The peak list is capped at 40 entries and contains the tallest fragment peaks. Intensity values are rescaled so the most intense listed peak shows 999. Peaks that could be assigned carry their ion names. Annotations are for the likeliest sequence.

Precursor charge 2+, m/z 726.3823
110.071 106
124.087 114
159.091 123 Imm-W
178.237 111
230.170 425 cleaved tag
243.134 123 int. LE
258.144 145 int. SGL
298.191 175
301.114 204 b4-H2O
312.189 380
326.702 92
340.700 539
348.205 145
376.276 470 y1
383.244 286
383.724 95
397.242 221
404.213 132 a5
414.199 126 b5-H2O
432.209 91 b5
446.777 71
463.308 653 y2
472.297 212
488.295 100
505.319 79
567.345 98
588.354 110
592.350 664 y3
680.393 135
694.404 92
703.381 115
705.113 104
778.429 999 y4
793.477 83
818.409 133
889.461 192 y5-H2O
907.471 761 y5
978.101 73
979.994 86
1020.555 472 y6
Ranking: {"SSSGLLEWESK(tmt)": "very high, 99%"}
Chemical formula: C61[13C]4H103N14[15N]O22 | Theoretical neutral mass: 1450.7507 Da | Intensity explained: 60% | Bond coverage: 6 of 10 | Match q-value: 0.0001 | Protein: RRM domain-containing protein (HNRNPL, A0ABI8AAC1) | Residues: 578-588 | Protein's organism: Felis catus | Precursor neutral mass: 1450.750 Da | Residues the ladder does not order: S1-L5

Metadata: Organism of origin: Felis catus. Sample details: material: kidney medulla. Protease used: trypsin. Data acquired on Orbitrap Fusion Lumos.